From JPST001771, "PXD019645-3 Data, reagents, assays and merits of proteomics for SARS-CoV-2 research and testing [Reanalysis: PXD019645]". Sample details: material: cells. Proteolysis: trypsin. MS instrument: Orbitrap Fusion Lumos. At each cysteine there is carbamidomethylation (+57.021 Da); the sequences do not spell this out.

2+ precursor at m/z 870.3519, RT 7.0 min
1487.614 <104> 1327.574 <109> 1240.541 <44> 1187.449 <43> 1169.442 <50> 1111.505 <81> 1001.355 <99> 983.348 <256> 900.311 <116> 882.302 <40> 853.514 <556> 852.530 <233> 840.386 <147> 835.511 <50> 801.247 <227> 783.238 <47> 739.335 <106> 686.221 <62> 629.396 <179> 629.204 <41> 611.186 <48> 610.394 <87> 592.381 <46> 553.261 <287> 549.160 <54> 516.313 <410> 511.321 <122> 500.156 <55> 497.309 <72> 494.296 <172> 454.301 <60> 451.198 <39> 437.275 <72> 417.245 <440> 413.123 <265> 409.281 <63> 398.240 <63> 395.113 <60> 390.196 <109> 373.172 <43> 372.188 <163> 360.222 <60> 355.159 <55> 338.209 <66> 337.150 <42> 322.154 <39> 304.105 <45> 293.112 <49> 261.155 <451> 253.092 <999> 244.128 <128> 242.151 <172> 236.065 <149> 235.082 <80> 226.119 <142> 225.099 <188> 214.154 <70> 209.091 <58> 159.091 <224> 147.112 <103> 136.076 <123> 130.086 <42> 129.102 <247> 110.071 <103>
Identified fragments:
ion	m/z
y1	147.112
y2	261.155
y3	390.196
y4	553.261
y5	739.335
y6	840.386
y9	1111.505
y10	1240.541
y11	1327.574
y12	1487.614
b2	253.092
b3	413.123
b4	500.156
b5	629.204
b6	686.221
b7	801.247
b8	900.311
b9	1001.355
b10	1187.449
y1-18	129.102
y1-17	130.086
y2-17	244.128
y3-18	372.188
y3-17	373.172
b2-18	235.082
b3-18	395.113
b5-18	611.186
b7-18	783.238
b8-18	882.302
b9-18	983.348
b10-18	1169.442
a2	225.099
internal YE	293.112
internal TWY	451.198
imm. H	110.071
imm. Y	136.076
imm. W	159.091
Top hit: DHCSEGDVTWYENK [0.99]
Modified residues: only the fixed ones; Monoisotopic mass: 1738.6893 Da; Precursor mass error: -0.0 ppm; Explained intensity: 60%; Bond coverage: 12 of 13; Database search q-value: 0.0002